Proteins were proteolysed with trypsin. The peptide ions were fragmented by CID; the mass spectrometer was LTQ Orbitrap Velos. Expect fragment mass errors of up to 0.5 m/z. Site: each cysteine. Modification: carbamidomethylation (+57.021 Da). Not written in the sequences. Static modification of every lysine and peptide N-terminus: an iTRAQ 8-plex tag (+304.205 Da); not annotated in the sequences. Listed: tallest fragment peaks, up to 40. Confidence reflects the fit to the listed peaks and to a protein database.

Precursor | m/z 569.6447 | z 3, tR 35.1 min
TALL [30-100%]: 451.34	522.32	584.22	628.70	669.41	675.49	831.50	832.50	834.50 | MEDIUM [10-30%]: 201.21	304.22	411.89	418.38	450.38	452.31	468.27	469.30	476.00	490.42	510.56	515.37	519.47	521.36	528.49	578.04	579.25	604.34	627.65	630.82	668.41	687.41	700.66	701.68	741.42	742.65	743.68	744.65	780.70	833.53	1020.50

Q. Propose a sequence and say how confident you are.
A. EAVAM[Oxidation]ESFAK
Est. probability: 0.99

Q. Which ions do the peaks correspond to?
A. 411.89 (b5²⁺); 451.34 (y1); 452.31 (y1+i); 522.32 (y2); 584.22 (b8-H2O²⁺); 604.34 (b3); 628.70 (b9²⁺); 669.41 (y3); 675.49 (b4); 1020.50 (b7-H2O)

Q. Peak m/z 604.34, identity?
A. Assignment for m/z 604.34: b3, i.e. the first 3 residues (EAV), charge 1+.

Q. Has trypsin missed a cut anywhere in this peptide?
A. The peptide contains none.

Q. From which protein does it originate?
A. T-complex protein 1 subunit beta (Cct2, Q5XIM9, Rattus norvegicus), residues 432 to 441.